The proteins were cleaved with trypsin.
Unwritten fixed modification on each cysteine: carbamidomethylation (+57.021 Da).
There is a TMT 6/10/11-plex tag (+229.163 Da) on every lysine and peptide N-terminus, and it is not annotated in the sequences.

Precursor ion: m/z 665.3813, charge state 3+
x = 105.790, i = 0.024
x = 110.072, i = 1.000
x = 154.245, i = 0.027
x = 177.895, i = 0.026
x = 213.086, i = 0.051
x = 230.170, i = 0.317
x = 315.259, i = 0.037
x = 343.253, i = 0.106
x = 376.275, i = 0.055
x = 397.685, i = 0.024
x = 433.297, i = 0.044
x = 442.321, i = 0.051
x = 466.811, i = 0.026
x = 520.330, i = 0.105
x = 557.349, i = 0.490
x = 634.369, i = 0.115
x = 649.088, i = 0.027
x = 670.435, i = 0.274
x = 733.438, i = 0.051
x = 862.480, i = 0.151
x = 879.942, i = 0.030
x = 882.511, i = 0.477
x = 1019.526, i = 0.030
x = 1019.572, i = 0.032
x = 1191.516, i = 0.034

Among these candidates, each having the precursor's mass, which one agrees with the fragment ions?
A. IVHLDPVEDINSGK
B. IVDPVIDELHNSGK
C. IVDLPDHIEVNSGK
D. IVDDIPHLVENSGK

IVDLPDHIEVNSGK, listed as C.

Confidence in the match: near certain
Peak assignments: 110.072 immonium H | 557.349 b3+ | 882.511 b6+ | 230.170 cleaved tag | 670.435 b4+ | 862.480 y6+ | 634.369 y4+ | 343.253 b1+ | 520.330 y3+ | 376.275 y1+ | 442.321 b2+ | 733.438 y5+ | 213.086 internal PD | 433.297 y2+ | 315.259 a1+ | 1019.572 b7+